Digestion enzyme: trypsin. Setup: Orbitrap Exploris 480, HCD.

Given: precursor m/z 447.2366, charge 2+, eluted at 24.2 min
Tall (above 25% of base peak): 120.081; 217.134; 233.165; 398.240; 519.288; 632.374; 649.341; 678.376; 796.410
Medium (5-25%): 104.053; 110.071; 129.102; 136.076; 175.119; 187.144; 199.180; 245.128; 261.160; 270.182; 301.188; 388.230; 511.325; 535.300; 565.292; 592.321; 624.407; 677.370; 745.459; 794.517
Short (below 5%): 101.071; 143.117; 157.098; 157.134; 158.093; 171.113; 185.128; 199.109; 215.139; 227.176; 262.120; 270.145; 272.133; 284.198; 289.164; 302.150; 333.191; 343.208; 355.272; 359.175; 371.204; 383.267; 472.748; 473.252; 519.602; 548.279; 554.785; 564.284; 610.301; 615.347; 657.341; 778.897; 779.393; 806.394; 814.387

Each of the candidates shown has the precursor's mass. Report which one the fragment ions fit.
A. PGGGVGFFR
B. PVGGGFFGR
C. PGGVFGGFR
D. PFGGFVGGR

The answer is D.

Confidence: confident, 99%
Annotated peaks:
m/z 120.08: imm F
m/z 129.10: internal VG-CO
m/z 157.10: internal VG
m/z 158.09: y1-NH3
m/z 175.12: y1
m/z 217.13: a2
m/z 245.13: b2
m/z 262.12: internal FGG
m/z 272.13: y3-NH3
m/z 289.16: y3
m/z 302.15: b3
m/z 359.18: b4
m/z 371.20: y4-NH3
m/z 388.23: y4
m/z 535.30: y5
m/z 592.32: y6
m/z 649.34: y7
m/z 796.41: y8